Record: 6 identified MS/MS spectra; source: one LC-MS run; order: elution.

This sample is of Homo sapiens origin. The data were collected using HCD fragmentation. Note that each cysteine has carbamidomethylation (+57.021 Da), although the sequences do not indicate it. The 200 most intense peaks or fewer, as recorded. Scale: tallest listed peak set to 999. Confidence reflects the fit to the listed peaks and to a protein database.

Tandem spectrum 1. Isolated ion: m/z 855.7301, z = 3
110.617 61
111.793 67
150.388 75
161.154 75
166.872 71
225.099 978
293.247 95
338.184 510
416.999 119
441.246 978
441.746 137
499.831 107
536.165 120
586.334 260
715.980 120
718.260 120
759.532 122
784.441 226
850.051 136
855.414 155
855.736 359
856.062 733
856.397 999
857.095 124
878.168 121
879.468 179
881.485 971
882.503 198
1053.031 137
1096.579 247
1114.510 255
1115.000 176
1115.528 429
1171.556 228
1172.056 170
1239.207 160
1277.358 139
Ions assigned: 586.334 y5, 784.441 y7, 881.485 y8, 441.246 y8^2+, 1096.579 y10, 1114.510 y20^2+, 225.099 b2, 338.184 b3, 850.051 p-NH3^3+, 855.736 p^3+, 441.746 y8^2+ isotope
ID: SHLAEEEGEDKEDSQPPTPVSQR
Confidence: 90%
PTMs: none
Theoretical neutral mass: 2564.1627 Da
Precursor error: +2.3 ppm

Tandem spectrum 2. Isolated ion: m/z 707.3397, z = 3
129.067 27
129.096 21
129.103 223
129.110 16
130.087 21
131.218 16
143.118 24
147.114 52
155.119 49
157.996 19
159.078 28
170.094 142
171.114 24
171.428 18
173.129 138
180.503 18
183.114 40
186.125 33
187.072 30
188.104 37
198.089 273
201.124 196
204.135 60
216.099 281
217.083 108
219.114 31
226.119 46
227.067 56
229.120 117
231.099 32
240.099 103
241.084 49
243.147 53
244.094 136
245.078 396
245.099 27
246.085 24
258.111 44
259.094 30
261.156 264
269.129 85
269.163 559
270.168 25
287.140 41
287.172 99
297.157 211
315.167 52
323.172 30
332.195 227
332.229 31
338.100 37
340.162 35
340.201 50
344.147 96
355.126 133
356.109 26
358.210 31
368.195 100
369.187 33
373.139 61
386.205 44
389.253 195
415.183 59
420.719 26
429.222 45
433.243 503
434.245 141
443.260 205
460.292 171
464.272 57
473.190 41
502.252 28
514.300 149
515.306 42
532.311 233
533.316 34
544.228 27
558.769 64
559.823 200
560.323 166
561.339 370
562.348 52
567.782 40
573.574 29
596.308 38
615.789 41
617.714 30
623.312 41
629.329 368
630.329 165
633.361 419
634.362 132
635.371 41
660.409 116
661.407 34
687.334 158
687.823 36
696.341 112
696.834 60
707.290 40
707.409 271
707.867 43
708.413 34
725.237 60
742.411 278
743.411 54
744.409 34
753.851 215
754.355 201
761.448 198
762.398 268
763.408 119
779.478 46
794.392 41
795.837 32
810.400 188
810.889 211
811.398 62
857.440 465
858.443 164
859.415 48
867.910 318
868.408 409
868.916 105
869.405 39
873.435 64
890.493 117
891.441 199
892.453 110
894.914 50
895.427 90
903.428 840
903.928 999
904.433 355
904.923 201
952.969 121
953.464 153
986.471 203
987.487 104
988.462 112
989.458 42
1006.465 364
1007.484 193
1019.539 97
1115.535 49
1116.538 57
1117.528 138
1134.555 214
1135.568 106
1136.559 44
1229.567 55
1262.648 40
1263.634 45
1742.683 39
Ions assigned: 147.114 y1, 204.135 y2, 261.156 y3, 332.195 y4, 433.243 y5, 532.311 y6, 633.361 y7, 762.398 y8, 891.441 y9, 1006.465 y10, 186.125 b2, 243.147 b3, 443.260 b5, 514.300 b6, 629.329 b7, 315.167 b7^2+, 742.411 b8, 857.440 b9, 429.222 b9^2+, 986.471 b10, 1229.567 b12, 894.914 b17^2+, 129.103 y1-H2O, 130.087 y1-NH3, 873.435 y9-H2O, 988.462 y10-H2O, 558.769 y11-H2O^2+, 226.119 b3-NH3, 198.089 GGT-H2O internal, 216.099 GGT internal, 344.147 DLD internal, 355.126 DEQ-H2O internal, 373.139 DEQ internal, 415.183 ADLD internal, 473.190 DLDE internal, 434.245 y5 isotope, 515.306 b6 isotope, 533.316 y6 isotope, 630.329 b7 isotope, 634.362 y7 isotope, 635.371 y7 2nd isotope, 743.411 b8 isotope, 744.409 b8 2nd isotope, 763.408 y8 isotope, 858.443 b9 isotope, 989.458 y10-H2O isotope
ID: KGGTVADLDEQDEETVTAGGK
Confidence: 99%
PTMs: none
Theoretical neutral mass: 2118.9917 Da
Precursor error: +2.6 ppm

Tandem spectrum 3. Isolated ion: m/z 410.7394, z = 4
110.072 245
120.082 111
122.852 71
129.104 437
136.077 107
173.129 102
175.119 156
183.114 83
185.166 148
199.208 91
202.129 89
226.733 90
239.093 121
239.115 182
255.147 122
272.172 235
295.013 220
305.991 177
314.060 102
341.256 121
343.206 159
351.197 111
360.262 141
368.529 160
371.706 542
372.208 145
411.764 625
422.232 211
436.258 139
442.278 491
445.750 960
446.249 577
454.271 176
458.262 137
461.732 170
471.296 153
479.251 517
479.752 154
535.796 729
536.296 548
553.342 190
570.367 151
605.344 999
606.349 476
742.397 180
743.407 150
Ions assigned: 175.119 y1, 272.172 y2, 343.206 y3, 442.278 y4, 605.344 y5, 742.397 y6, 371.706 y6^2+, 422.232 y7^2+, 479.251 y8^2+, 535.796 y9^2+, 471.296 b4, 570.367 b5, 255.147 y2-NH3, 454.271 b4-NH3, 553.342 b5-NH3, 239.115 TH internal, 110.072 H immonium, 136.077 Y immonium, 372.208 y6^2+ isotope, 479.752 y8^2+ isotope, 536.296 y9^2+ isotope, 606.349 y5 isotope, 743.407 y6 isotope
ID: KLTQVLNTHYVAPR
Confidence: 99%
PTMs: none
Theoretical neutral mass: 1638.9206 Da
Precursor error: +4.8 ppm

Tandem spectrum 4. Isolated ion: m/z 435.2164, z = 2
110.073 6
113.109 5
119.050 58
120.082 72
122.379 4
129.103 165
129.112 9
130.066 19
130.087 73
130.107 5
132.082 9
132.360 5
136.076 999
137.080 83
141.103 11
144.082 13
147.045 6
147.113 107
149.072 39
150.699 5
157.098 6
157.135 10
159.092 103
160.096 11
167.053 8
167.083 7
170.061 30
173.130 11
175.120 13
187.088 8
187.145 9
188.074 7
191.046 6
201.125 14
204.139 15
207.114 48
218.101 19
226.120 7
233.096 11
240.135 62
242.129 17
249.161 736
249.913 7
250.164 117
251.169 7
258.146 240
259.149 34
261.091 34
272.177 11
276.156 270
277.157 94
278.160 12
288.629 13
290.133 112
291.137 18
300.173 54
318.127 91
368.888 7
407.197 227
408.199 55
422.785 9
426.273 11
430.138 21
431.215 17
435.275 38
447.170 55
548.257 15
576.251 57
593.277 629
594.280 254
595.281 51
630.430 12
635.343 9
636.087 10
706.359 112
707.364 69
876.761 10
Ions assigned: 147.113 y1, 276.156 y2, 407.197 y3, 593.277 y4, 706.359 y5, 129.103 y1-H2O, 130.087 y1-NH3, 258.146 y2-H2O, 576.251 y4-NH3, 288.629 y4-NH3^2+, 249.161 a2, 233.096 ME-CO internal, 261.091 ME internal, 272.177 IW-CO internal, 290.133 WM-CO internal, 300.173 IW internal, 318.127 WM internal, 431.215 IWM internal, 447.170 WME internal, 136.076 Y immonium, 159.092 W immonium, 137.080 Y immonium isotope, 160.096 W immonium isotope, 250.164 a2 isotope, 251.169 a2 2nd isotope, 259.149 y2-H2O isotope, 277.157 y2 isotope, 278.160 y2 2nd isotope, 291.137 WM-CO internal isotope, 408.199 y3 isotope, 594.280 y4 isotope, 595.281 y4 2nd isotope, 707.364 y5 isotope
ID: YIWMEK
Confidence: 99%
PTMs: none
Theoretical neutral mass: 868.4153 Da
Precursor error: +3.4 ppm

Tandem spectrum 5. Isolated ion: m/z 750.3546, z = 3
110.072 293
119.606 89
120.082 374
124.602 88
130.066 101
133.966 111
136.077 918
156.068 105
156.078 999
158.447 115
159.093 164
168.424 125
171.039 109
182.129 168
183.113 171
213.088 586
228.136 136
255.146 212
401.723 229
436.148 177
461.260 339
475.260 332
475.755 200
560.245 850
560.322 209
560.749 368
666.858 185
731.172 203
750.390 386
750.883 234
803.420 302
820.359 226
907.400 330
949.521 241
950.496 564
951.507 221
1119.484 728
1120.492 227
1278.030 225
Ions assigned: 156.078 y1, 255.146 y2, 907.400 y7, 1119.484 y9, 560.245 y9^2+, 228.136 b2, 560.322 b5-NH3, 803.420 b7-NH3, 401.723 b7-H2O^2+, 950.496 b8-NH3, 475.260 b8-H2O^2+, 475.755 b8-NH3^2+, 213.088 PD internal, 110.072 H immonium, 120.082 F immonium, 136.077 Y immonium, 159.093 W immonium, 560.749 y9^2+ isotope, 951.507 b8-NH3 isotope, 1120.492 y9 isotope
ID: QVLVHWGFYPDSYDTWVH
Confidence: 90%
PTMs: none
Theoretical neutral mass: 2248.0378 Da
Precursor error: +1.9 ppm

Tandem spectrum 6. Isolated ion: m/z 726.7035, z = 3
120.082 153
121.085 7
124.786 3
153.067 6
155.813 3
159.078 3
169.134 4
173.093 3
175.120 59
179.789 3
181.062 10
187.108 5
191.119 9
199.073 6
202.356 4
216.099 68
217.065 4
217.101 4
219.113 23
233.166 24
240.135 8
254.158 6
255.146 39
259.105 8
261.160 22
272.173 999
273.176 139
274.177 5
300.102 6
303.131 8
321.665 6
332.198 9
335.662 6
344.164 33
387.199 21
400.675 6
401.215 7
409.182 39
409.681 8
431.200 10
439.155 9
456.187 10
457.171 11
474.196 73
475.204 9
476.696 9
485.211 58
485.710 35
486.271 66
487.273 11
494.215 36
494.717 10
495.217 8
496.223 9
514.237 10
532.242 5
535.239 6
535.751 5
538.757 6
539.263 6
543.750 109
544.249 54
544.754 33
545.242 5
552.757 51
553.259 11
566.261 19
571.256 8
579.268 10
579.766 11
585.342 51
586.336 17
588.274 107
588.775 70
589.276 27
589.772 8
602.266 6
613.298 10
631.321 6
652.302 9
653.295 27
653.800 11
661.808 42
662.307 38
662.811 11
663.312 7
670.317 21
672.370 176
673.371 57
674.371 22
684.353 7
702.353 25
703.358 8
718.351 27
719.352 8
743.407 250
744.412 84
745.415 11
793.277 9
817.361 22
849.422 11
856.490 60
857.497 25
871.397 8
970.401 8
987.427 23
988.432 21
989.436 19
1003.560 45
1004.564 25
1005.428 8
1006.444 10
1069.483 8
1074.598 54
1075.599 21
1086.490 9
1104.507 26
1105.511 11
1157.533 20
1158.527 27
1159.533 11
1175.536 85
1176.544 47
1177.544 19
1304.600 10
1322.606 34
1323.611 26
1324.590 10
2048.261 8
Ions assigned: 175.120 y1, 272.173 y2, 387.199 y3, 486.271 y4, 585.342 y5, 672.370 y6, 743.407 y7, 856.490 y8, 1003.560 y9, 1074.598 y10, 216.099 b2, 303.131 b3, 474.196 b5, 670.317 b7, 817.361 b8, 1005.428 b10, 1104.507 b11, 1175.536 b12, 1322.606 b13, 255.146 y2-NH3, 199.073 b2-NH3, 456.187 b5-H2O, 457.171 b5-NH3, 652.302 b7-H2O, 653.295 b7-NH3, 987.427 b10-H2O, 1086.490 b11-H2O, 1157.533 b12-H2O, 1304.600 b13-H2O, 159.078 AS internal, 187.108 SV internal, 191.119 AF-CO internal, 219.113 AF internal, 233.166 FL-CO internal, 259.105 SGN internal, 261.160 FL internal, 332.198 AFL internal, 344.164 PVM[Oxidation] internal, 431.200 PVM[Oxidation]S internal, 532.242 PVM[Oxidation]ST internal, 120.082 F immonium, 121.085 F immonium isotope, 217.101 b2 isotope, 273.176 y2 isotope, 274.177 y2 2nd isotope, 487.273 y4 isotope, 673.371 y6 isotope, 674.371 y6 2nd isotope, 744.412 y7 isotope, 745.415 y7 2nd isotope, 857.497 y8 isotope, 988.432 b10-H2O isotope, 989.436 b10-H2O 2nd isotope, 1004.564 y9 isotope, 1075.599 y10 isotope, 1105.511 b11 isotope, 1158.527 b12-H2O isotope, 1159.533 b12-H2O 2nd isotope, 1176.544 b12 isotope, 1177.544 b12 2nd isotope, 1323.611 b13 isotope
ID: SQSGNPVM[Oxidation]STVAFLASVVDPR
Confidence: 99%
PTMs: oxidation on M8
Theoretical neutral mass: 2177.0787 Da
Precursor error: +4.6 ppm